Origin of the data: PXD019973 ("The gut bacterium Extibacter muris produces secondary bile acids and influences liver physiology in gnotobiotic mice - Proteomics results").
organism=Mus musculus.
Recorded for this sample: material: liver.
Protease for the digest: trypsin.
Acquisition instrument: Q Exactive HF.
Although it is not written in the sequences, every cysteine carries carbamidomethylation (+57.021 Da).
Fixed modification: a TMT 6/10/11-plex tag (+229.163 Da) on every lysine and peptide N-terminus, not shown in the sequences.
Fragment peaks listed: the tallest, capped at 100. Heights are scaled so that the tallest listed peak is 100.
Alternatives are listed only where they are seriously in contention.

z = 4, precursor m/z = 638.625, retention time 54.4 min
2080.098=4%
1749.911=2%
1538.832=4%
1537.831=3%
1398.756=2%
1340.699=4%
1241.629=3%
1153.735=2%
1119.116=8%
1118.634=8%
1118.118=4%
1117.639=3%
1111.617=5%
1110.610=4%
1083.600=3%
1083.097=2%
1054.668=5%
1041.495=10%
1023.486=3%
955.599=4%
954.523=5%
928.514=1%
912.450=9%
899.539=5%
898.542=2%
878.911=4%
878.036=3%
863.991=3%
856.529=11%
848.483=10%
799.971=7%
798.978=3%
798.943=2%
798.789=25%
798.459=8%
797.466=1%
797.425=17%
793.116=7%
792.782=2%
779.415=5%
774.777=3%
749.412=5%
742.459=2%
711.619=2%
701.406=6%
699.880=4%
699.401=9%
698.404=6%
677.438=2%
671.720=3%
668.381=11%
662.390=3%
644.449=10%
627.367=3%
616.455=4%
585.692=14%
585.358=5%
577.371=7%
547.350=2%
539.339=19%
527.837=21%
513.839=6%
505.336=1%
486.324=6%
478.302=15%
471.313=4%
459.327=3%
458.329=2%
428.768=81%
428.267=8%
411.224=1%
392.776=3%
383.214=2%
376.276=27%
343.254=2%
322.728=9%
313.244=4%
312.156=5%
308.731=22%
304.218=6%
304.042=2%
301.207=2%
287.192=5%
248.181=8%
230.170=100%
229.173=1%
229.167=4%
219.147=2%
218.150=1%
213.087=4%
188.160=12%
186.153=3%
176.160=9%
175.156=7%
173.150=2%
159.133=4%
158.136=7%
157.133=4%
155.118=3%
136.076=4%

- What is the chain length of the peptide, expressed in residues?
  14 residues in total.

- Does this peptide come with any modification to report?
  No modification to report.

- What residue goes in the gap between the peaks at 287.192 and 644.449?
  The residue matching the gap of 357.257 is lysine (K) with a TMT 6/10/11-plex tag, residue mass 357.258.

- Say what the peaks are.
  230.170  whole tag
428.768  b4(2+)
376.276  y1
527.837  b6(2+)
539.339  y2
797.425  y4
478.302  b5(2+)
585.692  b10(3+)
856.529  b4
668.381  y3
1041.495  y6
644.449  b2
848.483  y10(2+)
912.450  y5
322.728  b2(2+)
577.371  b7(2+)
701.406  internal-VKED
749.412  y8(2+)
1054.668  b6
287.192  b1
312.156  internal-PDV
954.523  y12(2+)
779.415  y4-H2O
699.880  y7(2+)
136.076  imm Y
213.087  internal-PD
955.599  b5
616.455  a2
878.036  b10(2+)
1023.486  y6-H2O
671.720  b12(3+)
798.943  y9(2+)
1153.735  b7
1398.756  y7
547.350  b9(3+)
411.224  internal-PDVV

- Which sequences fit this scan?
    GKPDVVVKEDEEYK: 0.99